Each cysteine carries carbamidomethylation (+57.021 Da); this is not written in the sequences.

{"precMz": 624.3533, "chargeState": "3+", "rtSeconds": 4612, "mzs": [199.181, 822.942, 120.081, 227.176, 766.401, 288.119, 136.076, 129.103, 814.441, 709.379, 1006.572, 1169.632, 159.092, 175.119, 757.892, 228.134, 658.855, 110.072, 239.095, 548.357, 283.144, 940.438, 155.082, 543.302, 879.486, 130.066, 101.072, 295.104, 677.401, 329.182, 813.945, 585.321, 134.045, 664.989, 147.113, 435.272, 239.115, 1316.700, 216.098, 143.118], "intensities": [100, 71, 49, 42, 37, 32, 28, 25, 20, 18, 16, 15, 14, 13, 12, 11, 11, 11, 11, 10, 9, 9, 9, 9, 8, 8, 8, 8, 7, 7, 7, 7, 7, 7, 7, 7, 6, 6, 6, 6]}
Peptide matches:
- LIINTFYSNKEIFLR, very strong, 99%
Error: +1.5 ppm; Backbone bonds with an ion: 11 of 14; Precursor neutral mass: 1870.038 Da; Stretches of unproven order: S8-K10, F13-L14
Fragment annotation: 120.081 is immonium F | 136.076 is immonium Y | 175.119 is y1 | 199.181 is a2 | 216.098 is internal-NT | 227.176 is b2 | 228.134 is internal-IN | 329.182 is internal-INT | 435.272 is y3 | 548.357 is y4 | 585.321 is y9^2+ | 658.855 is y10^2+ | 677.401 is y5 | 709.379 is y11^2+ | 757.892 is y12-NH3^2+ | 766.401 is y12^2+ | 822.942 is y13^2+ | 879.486 is y14^2+ | 1006.572 is y8 | 1169.632 is y9 | 1316.700 is y10

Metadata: The specimen is from Homo sapiens. The peptide ions were fragmented by HCD.